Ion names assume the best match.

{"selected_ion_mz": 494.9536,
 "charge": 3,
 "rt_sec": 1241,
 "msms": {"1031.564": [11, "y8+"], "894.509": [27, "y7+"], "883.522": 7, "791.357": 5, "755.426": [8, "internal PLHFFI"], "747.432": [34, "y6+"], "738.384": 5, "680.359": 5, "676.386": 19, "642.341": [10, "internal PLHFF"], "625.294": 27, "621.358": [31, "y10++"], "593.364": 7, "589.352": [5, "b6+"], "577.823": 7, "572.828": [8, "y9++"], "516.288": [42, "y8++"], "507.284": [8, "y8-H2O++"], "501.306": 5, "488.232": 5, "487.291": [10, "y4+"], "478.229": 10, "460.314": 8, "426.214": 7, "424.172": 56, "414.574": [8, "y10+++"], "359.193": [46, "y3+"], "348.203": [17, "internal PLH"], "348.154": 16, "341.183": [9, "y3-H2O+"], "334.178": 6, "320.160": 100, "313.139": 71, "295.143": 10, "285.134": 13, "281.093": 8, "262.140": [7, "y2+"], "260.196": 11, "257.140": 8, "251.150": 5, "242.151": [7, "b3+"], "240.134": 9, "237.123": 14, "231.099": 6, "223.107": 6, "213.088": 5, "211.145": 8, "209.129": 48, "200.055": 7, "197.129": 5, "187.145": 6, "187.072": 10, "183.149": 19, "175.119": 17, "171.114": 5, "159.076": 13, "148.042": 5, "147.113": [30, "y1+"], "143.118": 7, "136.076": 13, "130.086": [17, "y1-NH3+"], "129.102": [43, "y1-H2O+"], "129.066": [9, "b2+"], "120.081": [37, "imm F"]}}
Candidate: AGLPLHFFIKPDK, 99%
Calculated mass: 1481.8395 Da
Precursor error: -0.3 ppm
Intensity explained: 40%
Bond coverage: 10 of 12
Protein's organism: Mus musculus
Neutral mass: 1481.839 Da

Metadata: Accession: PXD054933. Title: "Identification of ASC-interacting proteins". Organism: Mus musculus. Conditions of this sample: material: bone marrow-derived macrophages; genotype: wild type; treatment: LPS plus ATP; dose: LPS 500 ng/mL, ATP 5 mM; extract: anti-ASC immunoprecipitation. Proteolysis was carried out with trypsin. Acquisition details: instrument Q Exactive HF, fragmentation HCD.